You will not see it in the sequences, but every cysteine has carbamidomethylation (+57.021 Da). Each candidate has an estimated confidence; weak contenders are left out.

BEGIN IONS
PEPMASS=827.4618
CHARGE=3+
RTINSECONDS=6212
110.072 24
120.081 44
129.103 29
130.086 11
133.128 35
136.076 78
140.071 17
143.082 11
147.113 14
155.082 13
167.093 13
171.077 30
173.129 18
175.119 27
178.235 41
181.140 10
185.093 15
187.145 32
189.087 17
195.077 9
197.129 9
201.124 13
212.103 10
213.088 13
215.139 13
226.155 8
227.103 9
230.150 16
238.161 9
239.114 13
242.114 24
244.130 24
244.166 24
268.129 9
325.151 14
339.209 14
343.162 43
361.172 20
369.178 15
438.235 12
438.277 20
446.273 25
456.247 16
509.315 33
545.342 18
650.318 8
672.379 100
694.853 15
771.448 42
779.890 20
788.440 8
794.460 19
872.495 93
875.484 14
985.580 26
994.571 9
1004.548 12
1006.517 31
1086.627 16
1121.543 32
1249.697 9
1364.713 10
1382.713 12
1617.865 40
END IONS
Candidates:
1) STATISGLK(+4)PGVDYTITVYAVTGR(+6) | 0.99
PTMs: a SILAC label on K9 and a heavy SILAC label on R24
Chemical formula: C104[13C]6H176[2H]4N28O36
Precursor error: +2.8 ppm
Matched intensity: 53%
Organism: Homo sapiens
Labelled peaks: 181.140 y(1) | 238.161 y(2) | 339.209 y(3) | 438.277 y(4) | 509.315 y(5) | 672.379 y(6) | 771.448 y(7) | 872.495 y(8) | 985.580 y(9) | 1086.627 y(10) | 1249.697 y(11) | 1364.713 y(12) | 1617.865 y(15) | 189.087 b(2) | 361.172 b(4) | 171.077 b(2)-H2O | 242.114 b(3)-H2O | 343.162 b(4)-H2O | 456.247 b(5)-H2O | 155.082 internal PG | 173.129 internal IS-CO | 187.145 internal TI-CO | 197.129 internal TI-H2O | 201.124 internal IS | 215.139 internal TI | 369.178 internal PGVD | 136.076 Y immonium

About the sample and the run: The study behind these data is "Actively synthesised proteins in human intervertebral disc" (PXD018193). Organism of origin: Homo sapiens. The sample: material: nucleus pulposus; clinical group: adolescent idiopathic scoliosis (young, non-degenerated); treatment: ex vivo explant culture with heavy arginine and lysine in hypoxia (1% oxygen); time: 7 days; medium: arginine- and lysine-free alpha-MEM with 10% dialysed FBS, Arg6 and Lys4. For digestion, trypsin was used. These are HCD spectra acquired on Orbitrap Fusion Lumos.